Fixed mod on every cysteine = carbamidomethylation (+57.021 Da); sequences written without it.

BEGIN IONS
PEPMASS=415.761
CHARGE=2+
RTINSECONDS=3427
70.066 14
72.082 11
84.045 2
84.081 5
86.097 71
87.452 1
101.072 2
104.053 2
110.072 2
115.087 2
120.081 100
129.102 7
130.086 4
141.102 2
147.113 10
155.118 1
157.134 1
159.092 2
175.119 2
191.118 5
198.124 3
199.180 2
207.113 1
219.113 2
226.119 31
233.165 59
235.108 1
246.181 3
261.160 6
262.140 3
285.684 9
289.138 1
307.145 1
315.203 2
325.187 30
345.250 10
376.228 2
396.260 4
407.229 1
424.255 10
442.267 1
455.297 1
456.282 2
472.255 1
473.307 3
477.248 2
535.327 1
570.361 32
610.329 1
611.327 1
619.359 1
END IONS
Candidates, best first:
  LFPQVVK 0.95
Modifications: none; Theoretical neutral mass: 829.5062 Da; Bond coverage: 5 of 6; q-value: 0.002; Protein match: Fructose-bisphosphate aldolase (aldob, A0A8C4EGH7); Position in protein: 141-147; Protein's organism: Dicentrarchus labrax; Precursor neutral mass: 829.507 Da; Residues the ladder does not order: L1-F2
Peak identities: 70.066: imm(P); 72.082: imm(V); 84.045: imm(Q-NH3); 84.081: imm(K-NH3); 86.097: imm(L/I); 101.072: imm(Q); 120.081: imm(F); 129.102: y1-H2O; 130.086: y1-NH3; 147.113: y1; 198.124: internal-PQ-CO; 226.119: internal-PQ; 233.165: a2; 246.181: y2; 261.160: b2; 285.684: y5²⁺; 325.187: internal-PQV; 345.250: y3; 424.255: internal-PQVV; 455.297: y4-H2O; 456.282: y4-NH3; 472.255: internal-FPQV; 473.307: y4; 570.361: y5

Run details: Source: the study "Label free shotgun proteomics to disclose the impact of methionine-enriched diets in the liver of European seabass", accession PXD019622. Organism of origin: Dicentrarchus labrax. Recorded for this sample: material: liver; time: 85 days of feeding. The peptides result from digestion with trypsin. Tandem mass spectra were obtained on Q Exactive.